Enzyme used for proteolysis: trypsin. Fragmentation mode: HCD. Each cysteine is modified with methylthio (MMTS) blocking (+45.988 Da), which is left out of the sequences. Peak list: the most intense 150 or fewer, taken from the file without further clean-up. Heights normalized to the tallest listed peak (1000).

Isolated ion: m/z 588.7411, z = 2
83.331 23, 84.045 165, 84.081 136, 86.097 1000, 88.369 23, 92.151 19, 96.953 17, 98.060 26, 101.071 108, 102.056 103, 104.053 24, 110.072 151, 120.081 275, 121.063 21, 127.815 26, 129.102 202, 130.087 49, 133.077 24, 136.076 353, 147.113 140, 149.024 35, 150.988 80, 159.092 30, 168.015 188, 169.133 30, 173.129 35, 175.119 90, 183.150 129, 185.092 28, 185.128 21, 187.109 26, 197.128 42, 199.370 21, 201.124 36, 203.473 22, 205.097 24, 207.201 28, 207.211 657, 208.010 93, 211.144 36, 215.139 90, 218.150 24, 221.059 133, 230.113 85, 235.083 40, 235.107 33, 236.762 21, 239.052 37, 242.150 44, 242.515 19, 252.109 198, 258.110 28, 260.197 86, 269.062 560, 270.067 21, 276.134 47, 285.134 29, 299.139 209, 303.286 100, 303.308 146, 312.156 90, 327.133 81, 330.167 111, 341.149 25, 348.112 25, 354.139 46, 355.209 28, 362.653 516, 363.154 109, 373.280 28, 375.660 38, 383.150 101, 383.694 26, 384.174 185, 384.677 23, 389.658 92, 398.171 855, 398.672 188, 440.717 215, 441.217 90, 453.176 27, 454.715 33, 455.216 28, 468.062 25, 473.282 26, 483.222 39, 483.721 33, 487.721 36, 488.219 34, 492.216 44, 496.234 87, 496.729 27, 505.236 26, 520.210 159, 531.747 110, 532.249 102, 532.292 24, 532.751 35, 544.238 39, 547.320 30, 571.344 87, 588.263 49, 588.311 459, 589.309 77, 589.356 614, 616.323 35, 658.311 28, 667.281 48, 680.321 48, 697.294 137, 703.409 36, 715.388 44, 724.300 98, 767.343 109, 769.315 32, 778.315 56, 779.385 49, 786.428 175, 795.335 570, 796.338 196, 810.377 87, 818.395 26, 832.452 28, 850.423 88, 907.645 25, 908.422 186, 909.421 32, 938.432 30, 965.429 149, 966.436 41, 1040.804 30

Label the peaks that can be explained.
y1 (168.02), y2 (269.06), b2 (252.11), b3 (383.15), b4 (520.21), b5 (667.28), b6 (724.30), b6++ (362.65), b7 (795.34), b7++ (398.17), b8 (908.42), b8++ (454.72), b9++ (505.24), b2-NH3 (235.08), b6-NH3++ (354.14), b7-NH3 (778.32), b7-NH3++ (389.66), b9-H2O++ (496.23), b9-NH3++ (496.73), a4 (492.22), a7 (767.34), internal AI (185.13), internal IT-H2O (197.13), internal FG (205.10), internal IT (215.14), internal GAI (242.15), internal FGA (276.13), internal HF (285.13), L/I immonium (86.10), M immonium (104.05), H immonium (110.07), F immonium (120.08), y2 isotope (270.07), b6++ isotope (363.15), b7++ isotope (398.67), b8++ isotope (455.22), b7 isotope (796.34), b8 isotope (909.42)

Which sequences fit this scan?
NHMHFGAITC (firm)